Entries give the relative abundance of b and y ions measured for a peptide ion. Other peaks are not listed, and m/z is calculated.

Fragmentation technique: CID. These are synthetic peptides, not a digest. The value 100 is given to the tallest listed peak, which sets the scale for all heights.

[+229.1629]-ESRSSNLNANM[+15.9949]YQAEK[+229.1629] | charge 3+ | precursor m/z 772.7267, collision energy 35
<peaks>
(979.484, 25) = y15++
(970.952, 50) = b15++
(906.431, 25) = b14++
(870.912, 50) = b13++
(867.477, 50) = y5
(806.883, 50) = b12++
(725.351, 50) = b11++
(704.414, 50) = y4
(651.834, 75) = b10++
(594.812, 25) = b9++
(576.355, 100) = y3
(559.294, 50) = b8++
(505.318, 50) = y2
(376.276, 50) = y1
(359.213, 25) = b1
</peaks>

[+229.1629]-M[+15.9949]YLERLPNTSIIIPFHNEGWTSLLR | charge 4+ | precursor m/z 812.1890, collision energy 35
<peaks>
(1456.733, 13) = y12
(1359.680, 3) = y11
(1212.612, 6) = y10
(1075.553, 42) = y9
(1024.546, 10) = b24+++
(1017.568, 39) = b15++
(986.851, 10) = b23+++
(961.510, 23) = y8
(957.183, 6) = y24+++
(949.156, 3) = b22+++
(944.034, 10) = b14++
(898.496, 3) = y15++
(895.508, 100) = b13++
(886.463, 10) = b20+++
(865.134, 10) = y22+++
(841.954, 6) = y14++
(838.966, 68) = b12++
(832.468, 29) = y7
(824.437, 13) = b19+++
(822.120, 3) = y21+++
(785.412, 26) = y13++
(782.396, 29) = b4
(775.446, 16) = y6
(770.086, 6) = y20+++
(762.415, 26) = b17+++
(732.392, 6) = y19+++
(728.870, 52) = y12++
(725.882, 6) = b10++
(724.401, 13) = b16+++
(682.366, 6) = b9++
(662.027, 3) = y17+++
(606.810, 32) = y10++
(589.367, 13) = y5
(488.319, 6) = y4
</peaks>

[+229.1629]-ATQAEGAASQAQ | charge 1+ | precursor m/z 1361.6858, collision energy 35
<peaks>
(1215.617, 100) = b11
(1144.580, 82) = b10
(1061.486, 2) = y11
(1016.521, 40) = b9
(929.489, 79) = b8
(858.452, 74) = b7
(832.380, 2) = y9
(787.415, 39) = b6
(730.393, 51) = b5
(601.351, 21) = b4
(530.314, 16) = b3
(402.255, 3) = b2
</peaks>

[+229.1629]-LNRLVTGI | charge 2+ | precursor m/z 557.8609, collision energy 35
<peaks>
(983.620, 10) = b7
(926.598, 9) = b6
(825.551, 46) = b5
(772.468, 61) = y7
(726.482, 11) = b4
(658.425, 14) = y6
(613.398, 16) = b3
(492.314, 100) = b7++
(463.803, 91) = b6++
(457.297, 26) = b2
(413.279, 99) = b5++
(389.239, 3) = y4
(386.737, 3) = y7++
(363.745, 51) = b4++
(343.254, 40) = b1
(290.171, 34) = y3
(189.123, 17) = y2
</peaks>

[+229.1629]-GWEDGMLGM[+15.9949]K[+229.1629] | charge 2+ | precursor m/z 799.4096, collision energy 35
<peaks>
(1018.487, 12) = b7
(996.506, 12) = y7
(905.402, 6) = b6
(881.479, 65) = y6
(824.457, 12) = y5
(774.362, 12) = b5
(717.341, 100) = b4
(693.417, 6) = y4
(602.314, 12) = b3
(580.333, 6) = y3
(473.271, 6) = b2
(376.276, 12) = y1
</peaks>